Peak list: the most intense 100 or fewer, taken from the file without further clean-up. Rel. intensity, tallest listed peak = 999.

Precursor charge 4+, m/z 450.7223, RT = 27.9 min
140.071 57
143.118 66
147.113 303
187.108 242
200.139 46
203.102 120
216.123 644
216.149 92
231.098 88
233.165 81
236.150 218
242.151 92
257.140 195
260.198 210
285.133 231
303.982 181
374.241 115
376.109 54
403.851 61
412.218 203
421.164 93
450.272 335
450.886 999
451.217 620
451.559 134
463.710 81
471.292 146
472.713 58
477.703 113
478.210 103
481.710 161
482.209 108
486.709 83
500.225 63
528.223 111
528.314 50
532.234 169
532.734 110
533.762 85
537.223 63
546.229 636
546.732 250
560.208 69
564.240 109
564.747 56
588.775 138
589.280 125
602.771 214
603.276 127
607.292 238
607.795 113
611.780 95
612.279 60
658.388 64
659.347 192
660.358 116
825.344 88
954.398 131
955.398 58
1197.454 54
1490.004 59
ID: EEDGHHPGLVGSGGPGAVK (0.90)
Modifications: none
Formula: C76H118N24O27
Theoretical neutral mass: 1798.8598 Da
Explained intensity: 15%
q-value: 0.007
Protein: Cell cycle control protein (tmem30aa, F1QEI3)
Protein positions: 10-28
Organism: Danio rerio
Neutral mass: 1798.860 Da
Fragment matches: y1 (147.113), y5++ (236.150), y5 (471.292), b9-H2O (954.398), y4 (374.241), b9-H2O++ (477.703), b9-H2O++ M+1 (478.210), b8-H2O++ (421.164), a2 (231.098), b9++ (486.709), b9-H2O M+1 (955.398), y6 (528.314)

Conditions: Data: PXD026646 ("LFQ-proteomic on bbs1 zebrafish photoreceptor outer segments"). The sample was prepared from Danio rerio. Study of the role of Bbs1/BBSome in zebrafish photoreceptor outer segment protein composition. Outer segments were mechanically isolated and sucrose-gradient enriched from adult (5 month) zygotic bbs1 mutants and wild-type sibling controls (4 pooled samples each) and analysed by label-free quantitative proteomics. The sample: material: photoreceptor outer segments (retina); genotype: wild type sibling; time: adult, 5 months; extract: sucrose gradient enriched outer segments. The peptides come from proteins digested with trypsin. Which instrument and fragmentation? Q Exactive HF and HCD.